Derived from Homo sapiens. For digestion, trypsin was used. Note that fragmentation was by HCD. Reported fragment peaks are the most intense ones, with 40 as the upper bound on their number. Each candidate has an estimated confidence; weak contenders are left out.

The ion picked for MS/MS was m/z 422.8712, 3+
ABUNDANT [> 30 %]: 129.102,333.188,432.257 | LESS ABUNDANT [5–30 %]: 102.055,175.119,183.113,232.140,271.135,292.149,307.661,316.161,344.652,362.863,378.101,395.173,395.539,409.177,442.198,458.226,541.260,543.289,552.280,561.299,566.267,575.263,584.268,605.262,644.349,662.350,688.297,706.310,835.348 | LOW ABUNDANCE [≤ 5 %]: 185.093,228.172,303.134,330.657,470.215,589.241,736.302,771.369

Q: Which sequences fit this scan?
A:
* VKDDM[+15.9949]TEVTGR (prob. 99%)

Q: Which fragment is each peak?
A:
  432.257 y4
  333.188 y3
  102.055 imm E
  561.299 y5
  543.289 y5-H2O
  584.268 y10^2+
  232.140 y2
  706.310 b6
  575.263 y10-H2O^2+
  175.119 y1
  688.297 b6-H2O
  662.350 y6
  835.348 b7
  458.226 b4
  344.652 b6-H2O^2+
  605.262 b5
  541.260 b5-CH4SO
  316.161 y3-NH3
  409.177 b7-H2O^2+
  303.134 b5^2+
  228.172 b2